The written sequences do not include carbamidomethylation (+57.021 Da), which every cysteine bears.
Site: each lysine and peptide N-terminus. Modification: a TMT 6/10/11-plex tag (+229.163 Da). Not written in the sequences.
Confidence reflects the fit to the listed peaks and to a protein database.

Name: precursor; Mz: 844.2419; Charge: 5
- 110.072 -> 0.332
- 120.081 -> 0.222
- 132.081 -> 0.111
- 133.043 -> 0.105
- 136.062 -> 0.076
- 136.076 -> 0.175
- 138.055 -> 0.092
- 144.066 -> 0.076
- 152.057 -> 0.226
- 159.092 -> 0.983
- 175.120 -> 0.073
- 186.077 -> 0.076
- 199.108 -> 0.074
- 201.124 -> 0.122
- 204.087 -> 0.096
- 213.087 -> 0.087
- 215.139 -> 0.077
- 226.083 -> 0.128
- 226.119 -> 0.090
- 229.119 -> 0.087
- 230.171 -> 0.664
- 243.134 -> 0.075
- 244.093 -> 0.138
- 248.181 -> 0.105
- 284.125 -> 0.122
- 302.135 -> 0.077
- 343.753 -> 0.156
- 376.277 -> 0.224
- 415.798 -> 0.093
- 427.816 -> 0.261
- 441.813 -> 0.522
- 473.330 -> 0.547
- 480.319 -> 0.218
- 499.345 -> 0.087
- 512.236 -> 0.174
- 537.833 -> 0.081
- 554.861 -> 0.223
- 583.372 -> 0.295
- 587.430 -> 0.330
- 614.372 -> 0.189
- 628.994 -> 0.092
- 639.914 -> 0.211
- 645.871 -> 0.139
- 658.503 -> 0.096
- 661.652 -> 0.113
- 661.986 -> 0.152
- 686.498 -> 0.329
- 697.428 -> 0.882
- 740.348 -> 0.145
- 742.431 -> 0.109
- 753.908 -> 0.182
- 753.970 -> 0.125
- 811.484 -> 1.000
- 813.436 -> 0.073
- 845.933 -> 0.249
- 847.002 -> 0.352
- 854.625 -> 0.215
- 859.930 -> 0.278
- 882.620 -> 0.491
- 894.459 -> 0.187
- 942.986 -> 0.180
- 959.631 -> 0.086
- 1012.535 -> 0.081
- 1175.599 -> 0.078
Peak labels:
y1 376.277
y2 473.330
y3^2 415.798
y4 959.631
y4^2 480.319
y5^2 537.833
y7^2 645.871
y9^2 753.908
y13^3 661.652
b1 587.430
b2 686.498
b2^2 343.753
b4 882.620
b4^2 441.813
b6^2 554.861
b7^2 583.372
b8^2 639.914
b9^2 697.428
b10^2 753.970
b11^2 811.484
b12^2 847.002
y11-H3PO4^2 845.933
y12-H3PO4^2 894.459
y13-H3PO4^2 942.986
a2 658.503
a4 854.625
internal-LD-CO 201.124
internal-NE-H2O 226.083
internal-LD 229.119
internal-NE 244.093
internal-PEG 284.125
internal-PEGLD 512.236
immonium W 159.092
tag ion 230.171
y13^3 13C 661.986
Candidate: KVPVPEGLDLDAWINEPPS(+79.97)DSESEDEKPK 0.85; else KVPVPEGLDLDAWINEPPSDS(+79.97)ESEDEKPK 0.10
Theoretical neutral mass: 4216.1640 Da
Explained intensity: 74%
Bonds covered: 18 of 28
Measured neutral mass: 4216.173 Da

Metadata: Species sampled: Mus musculus.